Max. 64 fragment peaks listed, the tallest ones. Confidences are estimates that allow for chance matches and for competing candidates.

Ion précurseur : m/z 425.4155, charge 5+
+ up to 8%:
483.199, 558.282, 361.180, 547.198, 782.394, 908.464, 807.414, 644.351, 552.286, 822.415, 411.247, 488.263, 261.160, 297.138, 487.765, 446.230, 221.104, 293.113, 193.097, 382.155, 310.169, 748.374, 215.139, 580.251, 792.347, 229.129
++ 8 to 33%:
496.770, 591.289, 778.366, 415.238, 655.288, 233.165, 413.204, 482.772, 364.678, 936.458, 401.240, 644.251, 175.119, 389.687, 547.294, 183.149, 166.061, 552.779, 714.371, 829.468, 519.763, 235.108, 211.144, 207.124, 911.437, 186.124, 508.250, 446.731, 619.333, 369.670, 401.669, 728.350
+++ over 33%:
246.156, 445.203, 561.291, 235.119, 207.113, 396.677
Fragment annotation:
175.12 → y_1
246.16 → y_2
361.18 → y_3
508.25 → y_4
655.29 → y_5
792.35 → y_6
396.68 → y_6^2+
445.20 → y_7^2+
297.14 → y_7^3+
186.12 → b_2
619.33 → b_5
310.17 → b_5^2+
207.11 → b_5^3+
829.47 → b_7
415.24 → b_7^2+
496.77 → b_8^2+
561.29 → b_9^2+
229.13 → y_2-NH3
591.29 → y_5-CH4SO
728.35 → y_6-CH4SO
364.68 → y_6-CH4SO^2+
413.20 → y_7-CH4SO^2+
487.77 → b_8-H2O^2+
552.29 → b_9-H2O^2+
552.78 → b_9-NH3^2+
183.15 → internal PL-CO
207.12 → internal PH-CO
211.14 → internal PL
235.12 → internal PH
293.11 → internal YE
382.16 → internal PHM(+15.99)
547.20 → internal HM(+15.99)FD
644.25 → internal PHM(+15.99)FD
488.26 → b_8-H2O^2+ isotope
Peptide: GKNYRPLYEIPHM(+15.99)FDAR
Estimated probability: 99%
Not ruled out: none
Precursor mass error: -0.3 ppm
Intensity explained: 70%
From protein: Staphylococcal nuclease domain-containing protein 1 (Tudor-SN, Q9W0S7)
Protein positions: 402-418
Observed mass: 2122.041 Da

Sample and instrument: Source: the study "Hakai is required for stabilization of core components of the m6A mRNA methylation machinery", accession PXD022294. Sampled organism(s): Drosophila melanogaster. Experimental condition: strain: S2R+; material: cells; genotype: control knockdown (lacZ dsRNA). The digest was prepared with trypsin. Measured on Q Exactive Plus (HCD).